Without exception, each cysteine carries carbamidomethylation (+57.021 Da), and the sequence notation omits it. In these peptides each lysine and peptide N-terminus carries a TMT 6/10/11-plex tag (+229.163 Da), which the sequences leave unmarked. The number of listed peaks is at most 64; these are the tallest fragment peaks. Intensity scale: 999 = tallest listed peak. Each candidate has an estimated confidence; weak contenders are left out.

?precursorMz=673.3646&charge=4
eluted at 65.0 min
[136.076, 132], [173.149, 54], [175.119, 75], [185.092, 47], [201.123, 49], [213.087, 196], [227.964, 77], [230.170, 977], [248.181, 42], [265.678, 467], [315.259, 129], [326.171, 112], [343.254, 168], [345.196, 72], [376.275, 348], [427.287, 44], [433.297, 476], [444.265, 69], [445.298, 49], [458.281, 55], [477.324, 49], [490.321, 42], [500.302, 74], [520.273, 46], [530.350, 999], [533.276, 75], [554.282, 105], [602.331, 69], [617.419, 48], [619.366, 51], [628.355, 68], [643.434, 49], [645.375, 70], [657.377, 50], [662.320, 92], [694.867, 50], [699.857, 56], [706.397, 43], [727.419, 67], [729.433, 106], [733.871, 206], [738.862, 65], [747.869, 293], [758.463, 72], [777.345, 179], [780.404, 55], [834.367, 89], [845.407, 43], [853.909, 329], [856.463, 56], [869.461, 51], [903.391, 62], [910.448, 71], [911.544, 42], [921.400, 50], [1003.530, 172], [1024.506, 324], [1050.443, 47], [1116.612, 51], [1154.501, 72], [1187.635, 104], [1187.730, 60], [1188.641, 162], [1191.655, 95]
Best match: DTSEDGSESKPDLIDLPGK [0.99]
Elemental formula: C107[13C]12H195N24[15N]3O42 | Calculated monoisotopic mass: 2689.4267 Da | Intensity explained: 67% | Bonds covered: 15 of 18 | Source protein: Regulator of chromosome condensation (Rcc1, P25171) | Residues whose order the peaks leave open: T2-S3, S9-K10, P11-D12
Fragment ions: y_1 +K = 376.275, y_2 +G = 433.297, y_3 +P = 530.350, y_3++ = 265.678, y_4 +L = 643.434, y_5 +D = 758.463, b_1 +D = 345.196, b_3 +TS = 533.276, b_4 +E = 662.320, b_5 +D = 777.345, b_6 +G = 834.367, b_7 +S = 921.400, b_8 +E = 1050.443, b_10++ +SK = 747.869, b_12++ +PD = 853.909, b_13++ +L = 910.448, b_15++ +ID = 1024.506, b_7-H2O = 903.391, b_10-H2O++ = 738.862, internal PD-CO = 185.092, internal PD = 213.087, internal PDL = 326.171, internal SK-H2O = 427.287, internal SK = 445.298, internal PDLID = 554.282, internal SKPD = 657.377, whole tag = 230.170

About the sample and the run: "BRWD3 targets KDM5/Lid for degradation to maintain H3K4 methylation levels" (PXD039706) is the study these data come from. The material is from Drosophila melanogaster. The sample: material: embryos; time: 18-24 h after egg laying; extract: anti-HA immunoprecipitation; mixed conditions: BRWD3-HA IP and Oregon-R control IP, 3 replicates each. The enzyme used for digestion was trypsin. How were the spectra acquired? On Orbitrap Fusion, using HCD.